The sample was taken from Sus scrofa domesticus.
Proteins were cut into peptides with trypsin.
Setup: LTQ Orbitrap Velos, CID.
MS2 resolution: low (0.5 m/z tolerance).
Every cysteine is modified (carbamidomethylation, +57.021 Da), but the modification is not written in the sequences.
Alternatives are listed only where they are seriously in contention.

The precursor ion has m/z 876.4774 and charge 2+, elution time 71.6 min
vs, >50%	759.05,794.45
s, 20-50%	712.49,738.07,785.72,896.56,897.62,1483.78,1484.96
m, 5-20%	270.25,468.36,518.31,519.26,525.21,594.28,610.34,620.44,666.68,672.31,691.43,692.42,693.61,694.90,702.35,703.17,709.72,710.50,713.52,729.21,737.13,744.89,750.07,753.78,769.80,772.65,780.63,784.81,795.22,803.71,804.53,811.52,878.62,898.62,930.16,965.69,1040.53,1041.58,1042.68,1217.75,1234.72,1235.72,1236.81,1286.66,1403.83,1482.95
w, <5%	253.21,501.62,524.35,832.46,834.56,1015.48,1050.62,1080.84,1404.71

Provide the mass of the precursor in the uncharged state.
(m/z − 1.00728) × 2 = 1750.940 Da.

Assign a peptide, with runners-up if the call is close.
LRPTPFPSPGPSPALAF [very strong]

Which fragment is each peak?
253.21 (b2-NH3), 270.25 (b2), 468.36 (b4), 518.31 (y5), 519.26 (y5 isotope), 666.68 (b13^2), 702.35 (y7), 703.17 (y7 isotope), 712.49 (b6), 713.52 (b6 isotope), 878.62 (b8-H2O), 896.56 (b8), 965.69 (a9), 1040.53 (y11), 1041.58 (y11 isotope), 1050.62 (b10), 1217.75 (b12-NH3), 1234.72 (b12), 1482.95 (y15)

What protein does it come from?
Protein MENT (C4H1orf56, A0A8D0XNL4), residues 295 to 311 (shared; other genes: 1).

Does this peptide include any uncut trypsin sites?
There are none.